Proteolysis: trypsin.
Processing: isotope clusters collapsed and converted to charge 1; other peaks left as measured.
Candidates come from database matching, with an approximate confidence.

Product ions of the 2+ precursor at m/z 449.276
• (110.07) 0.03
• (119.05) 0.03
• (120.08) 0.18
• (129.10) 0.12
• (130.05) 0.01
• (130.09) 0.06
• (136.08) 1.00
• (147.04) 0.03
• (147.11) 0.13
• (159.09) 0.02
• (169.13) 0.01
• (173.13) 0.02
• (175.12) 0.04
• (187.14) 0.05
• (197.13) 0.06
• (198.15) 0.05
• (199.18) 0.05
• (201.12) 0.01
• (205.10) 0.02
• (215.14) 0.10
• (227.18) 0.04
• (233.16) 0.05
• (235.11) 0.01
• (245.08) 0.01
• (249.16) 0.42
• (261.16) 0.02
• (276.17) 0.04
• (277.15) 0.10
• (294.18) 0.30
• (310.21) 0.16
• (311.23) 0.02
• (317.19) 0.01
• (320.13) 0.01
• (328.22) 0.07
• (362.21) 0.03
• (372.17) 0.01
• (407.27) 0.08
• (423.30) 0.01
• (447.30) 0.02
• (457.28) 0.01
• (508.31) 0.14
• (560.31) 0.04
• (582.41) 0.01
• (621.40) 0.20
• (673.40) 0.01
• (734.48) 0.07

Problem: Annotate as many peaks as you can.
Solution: 147.11: y1, 294.18: y2, 407.27: y3, 508.31: y4, 621.40: y5, 734.48: y6, 277.15: b2, 129.10: y1-H2O, 130.09: y1-NH3, 276.17: y2-H2O, 249.16: a2, 187.14: IT-CO internal, 197.13: IT-H2O internal, 199.18: LI-CO internal, 215.14: IT internal, 227.18: LI internal, 233.16: LF-CO internal, 261.16: LF internal, 310.21: LIT-H2O internal, 328.22: LIT internal, 362.21: TLF internal, 120.08: Imm-F, 136.08: Imm-Y

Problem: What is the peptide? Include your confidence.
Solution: YLITLFK
Assignment confidence: near certain

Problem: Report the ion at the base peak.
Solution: The ion observed at m/z 136.08 is Imm-Y. It represents the immonium ion of tyrosine.

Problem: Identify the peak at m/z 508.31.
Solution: m/z 508.31 is identified as y4, representing the last 4 residues (TLFK), charge 1+.

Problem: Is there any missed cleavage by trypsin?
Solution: Count: 0.